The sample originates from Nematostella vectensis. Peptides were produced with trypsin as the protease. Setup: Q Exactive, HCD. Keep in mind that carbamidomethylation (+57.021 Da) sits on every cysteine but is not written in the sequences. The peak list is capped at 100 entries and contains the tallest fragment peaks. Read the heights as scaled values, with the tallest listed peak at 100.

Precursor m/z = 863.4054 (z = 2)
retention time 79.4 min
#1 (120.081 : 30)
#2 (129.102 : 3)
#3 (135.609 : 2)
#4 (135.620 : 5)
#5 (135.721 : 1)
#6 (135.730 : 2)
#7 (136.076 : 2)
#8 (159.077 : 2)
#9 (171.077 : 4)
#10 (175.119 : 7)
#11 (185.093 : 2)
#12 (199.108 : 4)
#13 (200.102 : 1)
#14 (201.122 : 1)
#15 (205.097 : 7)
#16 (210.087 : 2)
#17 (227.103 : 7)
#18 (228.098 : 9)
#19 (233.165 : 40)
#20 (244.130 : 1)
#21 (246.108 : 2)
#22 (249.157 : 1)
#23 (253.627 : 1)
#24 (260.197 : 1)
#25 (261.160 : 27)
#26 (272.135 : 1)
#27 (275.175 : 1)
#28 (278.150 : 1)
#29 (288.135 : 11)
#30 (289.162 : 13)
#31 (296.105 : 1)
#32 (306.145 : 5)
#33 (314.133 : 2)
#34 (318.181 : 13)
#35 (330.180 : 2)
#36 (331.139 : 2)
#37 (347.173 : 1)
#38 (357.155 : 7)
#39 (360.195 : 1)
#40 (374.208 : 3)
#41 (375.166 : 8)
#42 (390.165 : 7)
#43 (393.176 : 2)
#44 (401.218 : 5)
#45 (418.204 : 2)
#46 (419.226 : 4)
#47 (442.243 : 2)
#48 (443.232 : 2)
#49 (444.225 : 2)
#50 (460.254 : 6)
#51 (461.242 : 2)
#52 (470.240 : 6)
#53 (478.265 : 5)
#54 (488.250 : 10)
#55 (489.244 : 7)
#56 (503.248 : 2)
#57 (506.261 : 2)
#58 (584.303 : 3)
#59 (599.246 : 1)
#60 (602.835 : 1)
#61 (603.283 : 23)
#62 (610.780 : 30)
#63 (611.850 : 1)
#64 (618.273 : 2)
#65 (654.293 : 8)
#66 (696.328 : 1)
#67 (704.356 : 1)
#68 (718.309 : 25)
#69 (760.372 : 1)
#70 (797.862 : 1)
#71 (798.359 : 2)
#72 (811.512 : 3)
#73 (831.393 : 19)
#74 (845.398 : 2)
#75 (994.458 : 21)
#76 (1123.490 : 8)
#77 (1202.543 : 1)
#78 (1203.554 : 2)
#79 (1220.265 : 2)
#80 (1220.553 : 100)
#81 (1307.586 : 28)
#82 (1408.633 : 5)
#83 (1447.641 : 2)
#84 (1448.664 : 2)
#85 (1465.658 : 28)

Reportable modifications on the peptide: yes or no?
No modification to report.

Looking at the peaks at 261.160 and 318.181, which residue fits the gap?
Delta = 57.021; match: glycine (G) (residue mass 57.021).

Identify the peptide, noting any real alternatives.
#1 IFGTSPEYIDNAENR (secure, 99%)

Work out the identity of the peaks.
175.119 -> y1 | 289.162 -> y2 | 418.204 -> y3 | 489.244 -> y4 | 603.283 -> y5 | 718.309 -> y6 | 831.393 -> y7 | 994.458 -> y8 | 1123.490 -> y9 | 1220.553 -> y10 | 610.780 -> y10++ | 1307.586 -> y11 | 654.293 -> y11++ | 1408.633 -> y12 | 1465.658 -> y13 | 261.160 -> b2 | 318.181 -> b3 | 419.226 -> b4 | 506.261 -> b5 | 272.135 -> y2-NH3 | 1202.543 -> y10-H2O | 1447.641 -> y13-H2O | 797.862 -> y14-H2O++ | 798.359 -> y14-NH3++ | 401.218 -> b4-H2O | 488.250 -> b5-H2O | 233.165 -> a2 | 478.265 -> a5 | 159.077 -> internal GT | 185.093 -> internal SP | 199.108 -> internal PE-CO | 205.097 -> internal FG | 227.103 -> internal PE | 228.098 -> internal GTS-H2O | 246.108 -> internal GTS | 288.135 -> internal FGT-H2O | 306.145 -> internal FGT | 314.133 -> internal SPE | 390.165 -> internal PEY | 393.176 -> internal FGTS | 503.248 -> internal PEYI | 618.273 -> internal PEYID | 120.081 -> imm. F | 136.076 -> imm. Y | 1203.554 -> y10-H2O 13C